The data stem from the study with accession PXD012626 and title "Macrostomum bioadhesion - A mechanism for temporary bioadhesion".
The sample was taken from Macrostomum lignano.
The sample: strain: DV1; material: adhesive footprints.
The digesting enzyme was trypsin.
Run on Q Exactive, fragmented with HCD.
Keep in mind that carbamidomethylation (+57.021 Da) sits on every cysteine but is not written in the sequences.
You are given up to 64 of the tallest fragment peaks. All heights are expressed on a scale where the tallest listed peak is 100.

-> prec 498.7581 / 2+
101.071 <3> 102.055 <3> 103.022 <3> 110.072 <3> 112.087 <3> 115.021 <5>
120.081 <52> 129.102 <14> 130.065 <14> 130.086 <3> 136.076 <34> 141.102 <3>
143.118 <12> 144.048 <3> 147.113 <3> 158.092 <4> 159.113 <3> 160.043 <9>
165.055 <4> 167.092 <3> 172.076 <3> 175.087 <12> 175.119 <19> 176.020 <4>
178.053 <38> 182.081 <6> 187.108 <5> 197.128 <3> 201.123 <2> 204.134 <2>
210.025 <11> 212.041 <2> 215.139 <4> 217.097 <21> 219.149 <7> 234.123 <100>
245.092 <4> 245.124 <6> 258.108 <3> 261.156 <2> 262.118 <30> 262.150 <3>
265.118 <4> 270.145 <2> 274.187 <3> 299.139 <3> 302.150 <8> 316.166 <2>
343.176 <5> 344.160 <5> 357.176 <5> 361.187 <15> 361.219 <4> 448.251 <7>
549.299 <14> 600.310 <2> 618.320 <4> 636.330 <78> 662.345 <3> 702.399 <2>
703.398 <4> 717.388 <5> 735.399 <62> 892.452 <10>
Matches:
1. NFVSTSVSR, 0.99
Chemical formula: C42H69N13O15; Calculated mass: 995.5036 Da; Share of listed intensity explained: 60%; Backbone bonds with an ion: 7 of 8; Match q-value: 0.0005; Measured neutral mass: 995.502 Da; Order not fixed by the main ion series: N1-F2
Explained peaks: 234.12 = a2 | 636.33 = y6 | 735.40 = y7 | 120.08 = immonium F | 262.12 = b2 | 175.12 = y1 | 361.19 = b3 | 549.30 = y5 | 448.25 = y4 | 245.12 = y2-NH3 | 344.16 = b3-NH3 | 717.39 = y7-H2O | 187.11 = int VS | 343.18 = b3-H2O | 245.09 = b2-NH3 | 158.09 = y1-NH3 | 361.22 = y3 | 618.32 = y6-H2O | 159.11 = int VS-CO | 262.15 = y2 | 112.09 = immonium R-NH3